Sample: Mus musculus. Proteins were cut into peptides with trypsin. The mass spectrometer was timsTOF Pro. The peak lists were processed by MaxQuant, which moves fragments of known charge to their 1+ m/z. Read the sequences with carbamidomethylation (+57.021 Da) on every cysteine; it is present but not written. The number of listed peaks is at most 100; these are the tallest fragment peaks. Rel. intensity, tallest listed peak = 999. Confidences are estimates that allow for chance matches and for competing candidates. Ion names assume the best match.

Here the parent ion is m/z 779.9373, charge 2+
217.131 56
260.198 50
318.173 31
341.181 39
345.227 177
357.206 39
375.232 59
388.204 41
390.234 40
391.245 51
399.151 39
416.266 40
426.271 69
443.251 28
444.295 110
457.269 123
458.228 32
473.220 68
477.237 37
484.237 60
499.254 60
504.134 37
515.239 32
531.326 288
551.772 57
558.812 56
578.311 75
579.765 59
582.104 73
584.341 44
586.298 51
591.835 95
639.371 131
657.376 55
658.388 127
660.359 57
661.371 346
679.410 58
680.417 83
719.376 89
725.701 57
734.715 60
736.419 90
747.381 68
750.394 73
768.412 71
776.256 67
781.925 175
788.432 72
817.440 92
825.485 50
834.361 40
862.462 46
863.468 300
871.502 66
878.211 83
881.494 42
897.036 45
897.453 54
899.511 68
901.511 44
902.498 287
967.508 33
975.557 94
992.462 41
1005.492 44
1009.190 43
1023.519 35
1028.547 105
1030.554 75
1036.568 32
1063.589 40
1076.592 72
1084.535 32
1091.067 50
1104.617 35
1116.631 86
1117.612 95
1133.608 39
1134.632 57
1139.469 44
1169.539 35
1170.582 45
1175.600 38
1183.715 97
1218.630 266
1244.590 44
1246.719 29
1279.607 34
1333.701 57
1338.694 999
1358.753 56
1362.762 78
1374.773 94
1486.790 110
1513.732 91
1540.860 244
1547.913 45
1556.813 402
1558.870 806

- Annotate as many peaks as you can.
  y3+: 345.227
b4+: 443.251
y4+: 444.295
y5+: 531.326
y9++: 558.812
b5-H2O+: 639.371
b5+: 657.376
y6+: 660.359
y12++: 736.419
b6-H2O+: 768.412
b7-H2O+: 881.494
b7+: 899.511
y8+: 902.498
b8+: 1028.547
y9+: 1116.631
y11+: 1358.753
parent+: 1558.870

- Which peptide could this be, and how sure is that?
    SLLEK[hydroxyisobutyryl]ELESVGIR (0.90)

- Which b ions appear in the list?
  b4, b5, b7 and b8.

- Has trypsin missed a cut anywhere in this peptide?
  It has none.